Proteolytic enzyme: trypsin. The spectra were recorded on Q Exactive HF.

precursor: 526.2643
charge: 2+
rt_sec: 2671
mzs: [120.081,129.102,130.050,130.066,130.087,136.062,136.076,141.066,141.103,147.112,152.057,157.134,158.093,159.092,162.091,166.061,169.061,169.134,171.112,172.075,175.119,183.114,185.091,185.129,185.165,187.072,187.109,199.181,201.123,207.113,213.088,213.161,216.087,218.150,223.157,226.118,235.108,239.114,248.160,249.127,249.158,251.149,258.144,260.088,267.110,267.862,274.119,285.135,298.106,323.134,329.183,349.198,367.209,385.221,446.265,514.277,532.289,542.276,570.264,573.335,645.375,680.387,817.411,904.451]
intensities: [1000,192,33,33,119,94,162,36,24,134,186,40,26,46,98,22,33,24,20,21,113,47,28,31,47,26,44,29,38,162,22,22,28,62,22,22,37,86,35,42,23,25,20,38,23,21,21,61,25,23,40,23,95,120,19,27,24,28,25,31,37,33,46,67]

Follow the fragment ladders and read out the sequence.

The precursor appears at m/z 526.2643 with charge 2+; its neutral mass is 1050.514 Da.

Starting from water plus a proton (19.018), the y series reads from the C-terminus:
y1 147.112: +128.094 = K
y2 248.160: +101.048 = T
y3 385.221: +137.061 = H
y4 532.289: +147.068 = F
y5 645.375: +113.086 = L/I
y7 817.411: +172.036 = tentatively D + G, order unknown
y8 904.451: +87.040 = S
From the end of the y ladder to the whole peptide (MH+): 147.07 = F

The steps fix FS[gap 172.036]LFHTK, where a mass stands for residues that they leave open. I and L are not distinguished.

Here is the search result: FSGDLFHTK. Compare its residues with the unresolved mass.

The gap of 172.036 is GD, calculated 172.048.
The peptide's calculated mass is 1050.513 Da.

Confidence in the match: 99%
Fragment ions: immonium F at 120.081, y1-18 at 129.102, a2 at 207.113, y1 at 147.112, y3 at 385.221, y1-17 at 130.087, y3-18 at 367.209, internal HT at 239.114, y8 at 904.451, internal FH at 285.135, y7 at 817.411, internal SGD at 260.088, b2 at 235.108, y5 at 645.375, y2 at 248.160, y4-18 at 514.277, y4 at 532.289, b3-18 at 274.119